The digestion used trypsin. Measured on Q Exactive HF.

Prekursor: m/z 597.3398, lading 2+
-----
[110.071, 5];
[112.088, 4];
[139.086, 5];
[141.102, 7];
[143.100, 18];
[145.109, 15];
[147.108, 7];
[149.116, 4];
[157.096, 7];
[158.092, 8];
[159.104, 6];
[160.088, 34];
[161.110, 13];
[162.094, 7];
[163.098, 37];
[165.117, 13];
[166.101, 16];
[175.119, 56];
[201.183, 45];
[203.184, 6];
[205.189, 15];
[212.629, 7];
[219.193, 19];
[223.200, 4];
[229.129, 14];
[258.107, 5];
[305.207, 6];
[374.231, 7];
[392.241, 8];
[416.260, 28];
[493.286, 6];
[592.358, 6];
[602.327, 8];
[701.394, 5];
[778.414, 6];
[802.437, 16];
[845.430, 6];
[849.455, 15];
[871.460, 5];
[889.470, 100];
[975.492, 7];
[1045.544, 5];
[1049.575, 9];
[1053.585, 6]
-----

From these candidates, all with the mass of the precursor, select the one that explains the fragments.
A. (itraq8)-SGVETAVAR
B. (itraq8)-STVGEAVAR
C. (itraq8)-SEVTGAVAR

(itraq8)-STVGEAVAR, option B.

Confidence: confident, 99%
Assigned peaks: 175.119 y1, 416.260 y4, 602.327 y6, 701.394 y7, 802.437 y8, 392.241 b1, 493.286 b2, 592.358 b3, 778.414 b5, 849.455 b6, 158.092 y1-NH3, 229.129 y2-NH3, 258.107 GEA internal, 112.088 imm(R-NH3)